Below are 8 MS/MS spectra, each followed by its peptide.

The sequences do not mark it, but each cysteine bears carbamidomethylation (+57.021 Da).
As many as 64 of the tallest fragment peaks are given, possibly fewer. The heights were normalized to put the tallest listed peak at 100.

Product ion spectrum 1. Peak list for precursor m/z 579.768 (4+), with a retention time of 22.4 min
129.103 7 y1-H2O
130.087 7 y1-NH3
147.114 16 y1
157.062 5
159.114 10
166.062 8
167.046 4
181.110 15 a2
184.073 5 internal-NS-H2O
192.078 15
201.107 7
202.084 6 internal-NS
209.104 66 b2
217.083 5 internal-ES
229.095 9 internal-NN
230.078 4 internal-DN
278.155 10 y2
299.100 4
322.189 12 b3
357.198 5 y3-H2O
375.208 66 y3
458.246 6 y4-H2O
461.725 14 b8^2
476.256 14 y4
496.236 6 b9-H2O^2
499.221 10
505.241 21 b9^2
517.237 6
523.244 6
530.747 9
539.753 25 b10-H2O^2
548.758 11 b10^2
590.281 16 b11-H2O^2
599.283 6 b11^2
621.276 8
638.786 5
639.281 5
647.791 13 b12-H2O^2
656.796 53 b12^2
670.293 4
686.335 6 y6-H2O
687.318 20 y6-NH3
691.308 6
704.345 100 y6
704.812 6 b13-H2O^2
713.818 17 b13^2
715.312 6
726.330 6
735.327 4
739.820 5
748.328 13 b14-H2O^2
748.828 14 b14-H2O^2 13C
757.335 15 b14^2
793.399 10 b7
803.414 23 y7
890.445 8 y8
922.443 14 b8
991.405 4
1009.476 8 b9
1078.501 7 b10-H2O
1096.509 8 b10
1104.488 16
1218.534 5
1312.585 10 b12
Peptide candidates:
1. AHLDRAEESSTDNSVNNTPMK [near certain, 99%]
Elemental formula: C92H150N30O38S
Calculated mass: 2315.0448 Da
Observed mass: 2315.043 Da

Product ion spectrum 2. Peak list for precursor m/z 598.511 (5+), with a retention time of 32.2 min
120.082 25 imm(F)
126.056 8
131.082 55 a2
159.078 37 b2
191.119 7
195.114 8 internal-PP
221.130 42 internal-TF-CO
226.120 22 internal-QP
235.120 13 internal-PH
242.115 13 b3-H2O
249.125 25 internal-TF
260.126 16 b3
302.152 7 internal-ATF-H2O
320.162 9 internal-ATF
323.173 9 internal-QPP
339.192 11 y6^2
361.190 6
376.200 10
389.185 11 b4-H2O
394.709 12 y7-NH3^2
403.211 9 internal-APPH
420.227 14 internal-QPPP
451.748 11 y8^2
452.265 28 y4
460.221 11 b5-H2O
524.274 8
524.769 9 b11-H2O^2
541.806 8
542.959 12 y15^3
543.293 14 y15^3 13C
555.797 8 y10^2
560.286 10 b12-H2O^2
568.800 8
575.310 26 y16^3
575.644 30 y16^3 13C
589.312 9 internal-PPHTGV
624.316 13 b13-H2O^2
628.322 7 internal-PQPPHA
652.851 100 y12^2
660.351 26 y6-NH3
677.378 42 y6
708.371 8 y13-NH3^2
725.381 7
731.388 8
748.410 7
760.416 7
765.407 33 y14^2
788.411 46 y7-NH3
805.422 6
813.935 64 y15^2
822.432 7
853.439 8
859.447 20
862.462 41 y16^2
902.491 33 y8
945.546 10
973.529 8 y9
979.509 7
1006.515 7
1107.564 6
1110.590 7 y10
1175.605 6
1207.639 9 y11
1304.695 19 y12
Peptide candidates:
1. SATFAPPHTGVAQPPPQPPHAPQPQPHAK [very likely, 90%]
Elemental formula: C136H202N40O37
Calculated mass: 2987.5155 Da
Observed mass: 2987.519 Da

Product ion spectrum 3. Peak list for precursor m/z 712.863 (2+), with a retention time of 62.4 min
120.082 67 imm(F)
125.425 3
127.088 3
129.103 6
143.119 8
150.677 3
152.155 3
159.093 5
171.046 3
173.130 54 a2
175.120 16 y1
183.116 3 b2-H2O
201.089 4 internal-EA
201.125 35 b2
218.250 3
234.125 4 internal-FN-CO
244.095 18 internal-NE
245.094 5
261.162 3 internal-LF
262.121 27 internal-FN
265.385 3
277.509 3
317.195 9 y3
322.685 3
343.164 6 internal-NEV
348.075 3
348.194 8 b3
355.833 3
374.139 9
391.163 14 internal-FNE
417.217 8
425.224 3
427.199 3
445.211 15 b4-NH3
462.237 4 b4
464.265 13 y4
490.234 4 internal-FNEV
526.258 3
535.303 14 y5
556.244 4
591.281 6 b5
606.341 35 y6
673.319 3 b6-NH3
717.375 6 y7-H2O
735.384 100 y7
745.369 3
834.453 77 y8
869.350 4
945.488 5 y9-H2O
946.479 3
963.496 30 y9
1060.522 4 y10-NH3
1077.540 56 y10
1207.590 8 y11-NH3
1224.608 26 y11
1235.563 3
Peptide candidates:
1. SLFNEVEAAFAAR [near certain, 99%]
Elemental formula: C64H97N17O20
Calculated mass: 1423.7096 Da
Observed mass: 1423.711 Da

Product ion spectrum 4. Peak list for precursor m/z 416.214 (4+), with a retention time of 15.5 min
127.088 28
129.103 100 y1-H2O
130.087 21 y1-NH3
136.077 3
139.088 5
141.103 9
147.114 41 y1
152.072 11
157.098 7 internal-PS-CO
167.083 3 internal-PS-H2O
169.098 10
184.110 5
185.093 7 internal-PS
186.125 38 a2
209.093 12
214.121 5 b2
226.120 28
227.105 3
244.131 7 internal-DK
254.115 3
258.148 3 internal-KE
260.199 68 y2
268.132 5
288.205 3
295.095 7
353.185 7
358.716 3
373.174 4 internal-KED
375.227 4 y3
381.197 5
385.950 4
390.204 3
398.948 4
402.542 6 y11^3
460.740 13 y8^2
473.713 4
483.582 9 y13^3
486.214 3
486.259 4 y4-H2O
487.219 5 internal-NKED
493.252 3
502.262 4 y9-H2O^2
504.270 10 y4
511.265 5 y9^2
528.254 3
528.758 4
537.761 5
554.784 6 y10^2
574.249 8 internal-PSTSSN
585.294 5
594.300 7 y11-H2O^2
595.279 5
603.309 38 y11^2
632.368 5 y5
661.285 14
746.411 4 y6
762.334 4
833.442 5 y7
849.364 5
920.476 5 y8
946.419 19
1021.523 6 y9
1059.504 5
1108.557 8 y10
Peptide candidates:
1. NVDKPSTSSNKEDIK [near certain, 99%]
Elemental formula: C68H116N20O28
Calculated mass: 1660.8268 Da
Observed mass: 1660.827 Da

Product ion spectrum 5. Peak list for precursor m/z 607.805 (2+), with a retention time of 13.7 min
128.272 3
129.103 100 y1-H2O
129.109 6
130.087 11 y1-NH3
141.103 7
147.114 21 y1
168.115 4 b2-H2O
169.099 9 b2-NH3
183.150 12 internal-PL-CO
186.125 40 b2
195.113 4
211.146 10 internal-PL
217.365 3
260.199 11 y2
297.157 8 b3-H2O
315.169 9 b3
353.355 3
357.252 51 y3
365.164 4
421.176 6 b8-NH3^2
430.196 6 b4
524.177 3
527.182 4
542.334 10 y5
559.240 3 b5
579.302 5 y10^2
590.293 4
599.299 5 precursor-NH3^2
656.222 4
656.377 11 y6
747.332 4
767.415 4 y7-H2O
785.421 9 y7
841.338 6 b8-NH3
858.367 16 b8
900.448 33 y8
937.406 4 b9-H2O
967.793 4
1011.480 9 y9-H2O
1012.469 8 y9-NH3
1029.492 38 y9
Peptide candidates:
1. GKEDENGQPLK [near certain, 99%]
Elemental formula: C50H83N15O20
Calculated mass: 1213.5939 Da
Observed mass: 1213.595 Da

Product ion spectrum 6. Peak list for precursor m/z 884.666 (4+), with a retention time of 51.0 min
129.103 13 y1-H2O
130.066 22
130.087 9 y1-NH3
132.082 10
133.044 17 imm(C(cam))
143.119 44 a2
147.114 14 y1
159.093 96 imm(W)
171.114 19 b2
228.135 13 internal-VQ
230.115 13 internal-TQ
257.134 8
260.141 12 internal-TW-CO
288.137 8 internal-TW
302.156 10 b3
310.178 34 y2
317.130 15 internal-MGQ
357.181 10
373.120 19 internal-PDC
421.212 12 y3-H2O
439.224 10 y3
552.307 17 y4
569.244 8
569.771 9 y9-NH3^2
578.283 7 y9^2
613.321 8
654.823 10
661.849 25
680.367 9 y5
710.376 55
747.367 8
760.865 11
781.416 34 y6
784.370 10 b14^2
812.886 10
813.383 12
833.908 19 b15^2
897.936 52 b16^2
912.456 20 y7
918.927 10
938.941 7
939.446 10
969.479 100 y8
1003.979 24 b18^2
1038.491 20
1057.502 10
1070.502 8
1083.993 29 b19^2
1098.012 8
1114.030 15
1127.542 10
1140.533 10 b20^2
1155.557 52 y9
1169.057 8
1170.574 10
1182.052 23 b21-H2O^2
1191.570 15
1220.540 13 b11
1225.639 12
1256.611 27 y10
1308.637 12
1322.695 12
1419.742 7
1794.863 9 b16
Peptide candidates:
1. GIMGQPTCHTHPHLVQPDCLTWGMTQLEYK [near certain, 99%]
Elemental formula: C154H235N43O45S4
Calculated mass: 3534.6305 Da
Observed mass: 3534.635 Da

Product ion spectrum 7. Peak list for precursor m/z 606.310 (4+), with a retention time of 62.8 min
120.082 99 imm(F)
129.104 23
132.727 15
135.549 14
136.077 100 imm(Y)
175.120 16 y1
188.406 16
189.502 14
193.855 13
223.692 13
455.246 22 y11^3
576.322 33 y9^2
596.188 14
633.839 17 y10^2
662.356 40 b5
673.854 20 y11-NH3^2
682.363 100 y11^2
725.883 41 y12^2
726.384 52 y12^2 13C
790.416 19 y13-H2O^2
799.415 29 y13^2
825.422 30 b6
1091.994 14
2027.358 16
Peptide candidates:
1. KQIEYYFSPDNLARDFFLR [very likely, 90%]
Elemental formula: C114H164N28O31
Calculated mass: 2421.2117 Da
Observed mass: 2421.211 Da

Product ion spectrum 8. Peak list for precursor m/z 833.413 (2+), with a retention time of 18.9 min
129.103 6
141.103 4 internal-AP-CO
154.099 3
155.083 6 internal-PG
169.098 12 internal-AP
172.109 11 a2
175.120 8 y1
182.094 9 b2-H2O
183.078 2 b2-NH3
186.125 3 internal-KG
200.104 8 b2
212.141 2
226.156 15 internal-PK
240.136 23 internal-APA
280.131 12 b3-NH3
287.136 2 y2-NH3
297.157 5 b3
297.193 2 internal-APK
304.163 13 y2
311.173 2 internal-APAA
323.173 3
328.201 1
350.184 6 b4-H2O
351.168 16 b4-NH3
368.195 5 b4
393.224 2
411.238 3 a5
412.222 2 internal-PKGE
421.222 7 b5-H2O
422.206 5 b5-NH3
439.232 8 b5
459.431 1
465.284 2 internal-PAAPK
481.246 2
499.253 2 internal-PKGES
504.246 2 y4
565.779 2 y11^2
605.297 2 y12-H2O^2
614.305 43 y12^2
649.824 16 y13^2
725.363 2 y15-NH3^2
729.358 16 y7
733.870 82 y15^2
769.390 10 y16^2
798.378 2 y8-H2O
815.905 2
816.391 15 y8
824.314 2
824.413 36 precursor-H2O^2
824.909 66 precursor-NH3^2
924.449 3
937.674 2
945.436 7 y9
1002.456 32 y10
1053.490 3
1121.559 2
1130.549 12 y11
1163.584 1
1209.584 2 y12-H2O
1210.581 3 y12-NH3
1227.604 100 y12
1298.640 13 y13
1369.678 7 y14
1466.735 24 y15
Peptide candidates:
1. QAPAAPKGESPGAAEER [near certain, 99%]
Elemental formula: C69H112N22O26
Calculated mass: 1664.8118 Da
Observed mass: 1664.811 Da

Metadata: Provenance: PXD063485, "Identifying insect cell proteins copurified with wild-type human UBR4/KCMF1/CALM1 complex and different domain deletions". Organism: Trichoplusia ni. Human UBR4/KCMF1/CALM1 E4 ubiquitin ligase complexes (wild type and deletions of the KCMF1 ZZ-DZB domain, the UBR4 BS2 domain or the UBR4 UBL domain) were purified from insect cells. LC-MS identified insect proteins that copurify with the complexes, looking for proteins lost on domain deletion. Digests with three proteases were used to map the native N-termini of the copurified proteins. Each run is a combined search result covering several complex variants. Recorded for this sample: strain: High Five cells; material: purified recombinant human UBR4/KCMF1/CALM1 complex with copurified insect proteins; extract: HisTrap affinity and size-exclusion purification. The proteins were cleaved with trypsin. Fragment spectra were generated by HCD and measured on Orbitrap Exploris 480.